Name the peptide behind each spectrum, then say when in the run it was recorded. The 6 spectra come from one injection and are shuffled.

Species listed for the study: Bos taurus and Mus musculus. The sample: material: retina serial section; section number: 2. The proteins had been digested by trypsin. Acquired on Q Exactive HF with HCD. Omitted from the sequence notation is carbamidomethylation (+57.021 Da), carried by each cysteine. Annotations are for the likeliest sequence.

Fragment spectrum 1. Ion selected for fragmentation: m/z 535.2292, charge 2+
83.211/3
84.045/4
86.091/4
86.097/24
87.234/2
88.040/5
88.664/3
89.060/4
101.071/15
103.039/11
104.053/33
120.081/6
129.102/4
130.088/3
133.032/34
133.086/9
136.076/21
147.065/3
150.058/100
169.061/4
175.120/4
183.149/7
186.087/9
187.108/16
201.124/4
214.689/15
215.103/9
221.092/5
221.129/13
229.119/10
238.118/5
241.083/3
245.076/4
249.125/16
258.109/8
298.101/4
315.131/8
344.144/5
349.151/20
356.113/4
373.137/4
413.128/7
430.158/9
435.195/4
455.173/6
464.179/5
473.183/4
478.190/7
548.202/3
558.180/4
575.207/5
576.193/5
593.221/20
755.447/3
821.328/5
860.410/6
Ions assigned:
m/z 150.058: y1 +M
m/z 249.125: y2 +V
m/z 221.092: b2 +YG
m/z 349.151: b3 +Q
m/z 478.190: b4 +E
m/z 593.221: b5 +D
m/z 821.328: b7 +ID
m/z 575.207: b5-H2O
m/z 576.193: b5-NH3
m/z 186.087: internal-GQ
m/z 187.108: internal-DV-CO
m/z 201.124: internal-DI-CO
m/z 215.103: internal-DV
m/z 229.119: internal-DI
m/z 245.076: internal-ED
m/z 258.109: internal-QE
m/z 315.131: internal-GQE
m/z 344.144: internal-DID
m/z 373.137: internal-QED
m/z 430.158: internal-GQED
m/z 473.183: internal-EDID
m/z 84.045: Imm-E-H2O
m/z 86.097: Imm-L/I
m/z 88.040: Imm-D
m/z 101.071: Imm-Q
m/z 104.053: Imm-M
m/z 136.076: Imm-Y
First choice: YGQEDIDVM, 0.99
RT (min): 59.3

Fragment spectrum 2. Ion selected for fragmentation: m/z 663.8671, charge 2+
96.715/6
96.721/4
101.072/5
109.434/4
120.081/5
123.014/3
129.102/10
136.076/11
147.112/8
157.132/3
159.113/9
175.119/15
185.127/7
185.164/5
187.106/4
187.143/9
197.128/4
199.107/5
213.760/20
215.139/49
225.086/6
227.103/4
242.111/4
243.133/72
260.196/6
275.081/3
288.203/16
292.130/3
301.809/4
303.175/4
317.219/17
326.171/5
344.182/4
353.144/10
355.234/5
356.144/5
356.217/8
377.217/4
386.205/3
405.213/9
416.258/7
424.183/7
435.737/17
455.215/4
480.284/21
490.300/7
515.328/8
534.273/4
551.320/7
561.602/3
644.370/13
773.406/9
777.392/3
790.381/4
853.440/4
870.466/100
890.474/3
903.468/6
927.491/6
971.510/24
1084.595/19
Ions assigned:
m/z 175.119: y1 +R
m/z 303.175: y2 +Q
m/z 416.258: y3 +I
m/z 515.328: y4 +V
m/z 644.370: y5 +E
m/z 773.406: y6 +E
m/z 870.466: y7 +P
m/z 435.737: y7^2
m/z 971.510: y8 +T
m/z 1084.595: y9 +L
m/z 243.133: b2 +LE
m/z 356.217: b3 +L
m/z 853.440: y7-NH3
m/z 215.139: a2
m/z 199.107: internal-TP
m/z 227.103: internal-PE
m/z 326.171: internal-ELT-H2O
m/z 344.182: internal-ELT
m/z 356.144: internal-PEE
m/z 455.215: internal-PEEV
m/z 101.072: Imm-Q
First choice: LELTPEEVIQR, 0.99
RT (min): 66.7

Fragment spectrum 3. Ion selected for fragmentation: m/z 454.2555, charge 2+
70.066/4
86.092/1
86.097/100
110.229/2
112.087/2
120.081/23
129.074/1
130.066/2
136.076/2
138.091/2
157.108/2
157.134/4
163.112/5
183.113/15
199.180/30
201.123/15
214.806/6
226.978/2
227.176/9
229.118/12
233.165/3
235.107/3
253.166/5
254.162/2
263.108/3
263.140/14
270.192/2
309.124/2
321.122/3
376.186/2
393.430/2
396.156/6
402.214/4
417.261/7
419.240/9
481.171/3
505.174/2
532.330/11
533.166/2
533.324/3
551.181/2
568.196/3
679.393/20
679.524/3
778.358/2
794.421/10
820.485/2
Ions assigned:
m/z 263.140: y2 +PF
m/z 419.240: y3 +R
m/z 532.330: y4 +L
m/z 679.393: y5 +F
m/z 794.421: y6 +D
m/z 229.118: b2 +LD
m/z 376.186: b3 +F
m/z 402.214: y3-NH3
m/z 201.123: a2
m/z 254.162: internal-RP
m/z 270.192: internal-LR
m/z 417.261: internal-FLR
m/z 70.066: Imm-P
m/z 86.097: Imm-L/I
m/z 112.087: Imm-R-NH3
m/z 120.081: Imm-F
First choice: LDFLRPF, 0.98
RT (min): 85.8

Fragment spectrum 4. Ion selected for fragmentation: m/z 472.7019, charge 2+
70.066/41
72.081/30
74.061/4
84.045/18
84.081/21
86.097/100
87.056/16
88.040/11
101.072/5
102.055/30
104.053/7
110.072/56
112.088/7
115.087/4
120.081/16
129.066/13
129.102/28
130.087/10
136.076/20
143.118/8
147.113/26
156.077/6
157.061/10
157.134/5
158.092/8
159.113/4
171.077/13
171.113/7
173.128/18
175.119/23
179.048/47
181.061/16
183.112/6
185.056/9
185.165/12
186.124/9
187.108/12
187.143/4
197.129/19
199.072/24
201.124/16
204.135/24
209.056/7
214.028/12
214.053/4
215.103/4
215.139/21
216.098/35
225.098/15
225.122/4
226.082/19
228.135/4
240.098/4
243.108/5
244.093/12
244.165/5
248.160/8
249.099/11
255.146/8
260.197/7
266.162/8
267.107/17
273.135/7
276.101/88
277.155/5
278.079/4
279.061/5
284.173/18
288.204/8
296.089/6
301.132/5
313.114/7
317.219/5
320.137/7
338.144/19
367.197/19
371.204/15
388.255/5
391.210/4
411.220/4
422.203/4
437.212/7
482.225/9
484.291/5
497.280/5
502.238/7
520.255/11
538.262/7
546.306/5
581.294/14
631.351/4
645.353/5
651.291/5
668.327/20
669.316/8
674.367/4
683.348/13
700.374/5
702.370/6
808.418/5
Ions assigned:
m/z 179.048: y1 +C
m/z 276.101: y2 +P
m/z 267.107: b2 +EH
m/z 338.144: b3 +A
m/z 437.212: b4 +V
m/z 538.262: b5 +T
m/z 669.316: b6 +M
m/z 249.099: b2-H2O
m/z 320.137: b3-H2O
m/z 520.255: b5-H2O
m/z 651.291: b6-H2O
m/z 102.055: a1
m/z 70.066: Imm-P
m/z 72.081: Imm-V
m/z 74.061: Imm-T
m/z 84.045: Imm-E-H2O
m/z 104.053: Imm-M
m/z 110.072: Imm-H
First choice: EHAVTMPC, 0.98
RT (min): 34.5

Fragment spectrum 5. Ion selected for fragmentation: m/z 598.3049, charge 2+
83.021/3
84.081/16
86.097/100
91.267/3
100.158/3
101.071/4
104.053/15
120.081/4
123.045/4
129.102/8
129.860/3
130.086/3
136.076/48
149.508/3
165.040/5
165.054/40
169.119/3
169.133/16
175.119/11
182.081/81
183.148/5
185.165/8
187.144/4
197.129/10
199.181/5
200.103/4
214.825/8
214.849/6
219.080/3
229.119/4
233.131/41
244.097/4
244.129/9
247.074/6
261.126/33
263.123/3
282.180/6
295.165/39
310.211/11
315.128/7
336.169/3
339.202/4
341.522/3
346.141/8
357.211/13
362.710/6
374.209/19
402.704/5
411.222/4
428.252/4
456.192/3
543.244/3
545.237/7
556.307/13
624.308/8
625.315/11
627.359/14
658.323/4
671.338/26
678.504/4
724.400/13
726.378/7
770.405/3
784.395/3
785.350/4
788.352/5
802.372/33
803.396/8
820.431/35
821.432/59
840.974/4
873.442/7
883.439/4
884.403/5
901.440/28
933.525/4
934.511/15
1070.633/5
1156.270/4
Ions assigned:
m/z 182.081: y1 +Y
m/z 295.165: y2 +L
m/z 244.129: b2 +KD
m/z 357.211: b3 +I
m/z 428.252: b4 +A
m/z 556.307: b5 +Q
m/z 671.338: b6 +D
m/z 336.169: b6^2
m/z 802.372: b7 +M
m/z 901.440: b8 +V
m/z 339.202: b3-H2O
m/z 411.222: b4-NH3
m/z 785.350: b7-NH3
m/z 883.439: b8-H2O
m/z 884.403: b8-NH3
m/z 873.442: a8
m/z 200.103: internal-AQ
m/z 219.080: internal-DM-CO
m/z 229.119: internal-DI
m/z 247.074: internal-DM
m/z 315.128: internal-AQD
m/z 346.141: internal-DMV
m/z 84.081: Imm-K-NH3
m/z 86.097: Imm-L/I
m/z 101.071: Imm-Q
m/z 104.053: Imm-M
m/z 136.076: Imm-Y
First choice: KDIAQDMVLY, 0.99
RT (min): 66.9

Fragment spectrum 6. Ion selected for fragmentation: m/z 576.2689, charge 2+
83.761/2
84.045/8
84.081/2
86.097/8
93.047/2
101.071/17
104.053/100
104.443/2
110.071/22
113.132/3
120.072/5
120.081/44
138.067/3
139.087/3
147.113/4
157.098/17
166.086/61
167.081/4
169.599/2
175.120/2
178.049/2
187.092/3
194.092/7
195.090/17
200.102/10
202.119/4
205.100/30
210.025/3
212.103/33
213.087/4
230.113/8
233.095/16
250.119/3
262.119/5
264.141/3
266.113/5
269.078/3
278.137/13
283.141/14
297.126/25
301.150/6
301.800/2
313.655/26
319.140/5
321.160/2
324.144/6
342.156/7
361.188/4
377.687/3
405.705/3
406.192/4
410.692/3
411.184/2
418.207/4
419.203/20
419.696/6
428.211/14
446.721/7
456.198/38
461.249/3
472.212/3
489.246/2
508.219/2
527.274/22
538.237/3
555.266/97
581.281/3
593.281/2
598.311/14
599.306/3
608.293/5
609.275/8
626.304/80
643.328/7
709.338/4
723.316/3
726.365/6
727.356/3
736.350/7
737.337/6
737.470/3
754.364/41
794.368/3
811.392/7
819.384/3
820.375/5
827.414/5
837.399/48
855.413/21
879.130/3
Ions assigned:
m/z 166.086: y1 +F
m/z 297.126: y2 +M
m/z 195.090: b2 +HG
m/z 342.156: b3 +F
m/z 456.198: b4 +N
m/z 555.266: b5 +V
m/z 278.137: b5^2
m/z 626.304: b6 +A
m/z 313.655: b6^2
m/z 754.364: b7 +Q
m/z 377.687: b7^2
m/z 855.413: b8 +T
m/z 428.211: b8^2
m/z 508.219: y4-H2O
m/z 324.144: b3-H2O
m/z 538.237: b5-NH3
m/z 608.293: b6-H2O
m/z 609.275: b6-NH3
m/z 736.350: b7-H2O
m/z 737.337: b7-NH3
m/z 837.399: b8-H2O
m/z 419.203: b8-H2O^2
m/z 419.696: b8-NH3^2
m/z 527.274: a5
m/z 598.311: a6
m/z 726.365: a7
m/z 827.414: a8
m/z 200.102: internal-AQ
m/z 202.119: internal-QT-CO
m/z 205.100: internal-TM-CO
m/z 212.103: internal-QT-H2O
m/z 230.113: internal-QT
m/z 233.095: internal-TM
m/z 262.119: internal-FN
m/z 283.141: internal-AQT-H2O
m/z 301.150: internal-AQT
m/z 319.140: internal-GFN
m/z 361.188: internal-FNV
m/z 418.207: internal-GFNV
m/z 84.045: Imm-Q-NH3
m/z 101.071: Imm-Q
m/z 104.053: Imm-M
m/z 110.071: Imm-H
m/z 120.081: Imm-F
First choice: HGFNVAQTMF, 0.99
RT (min): 70.4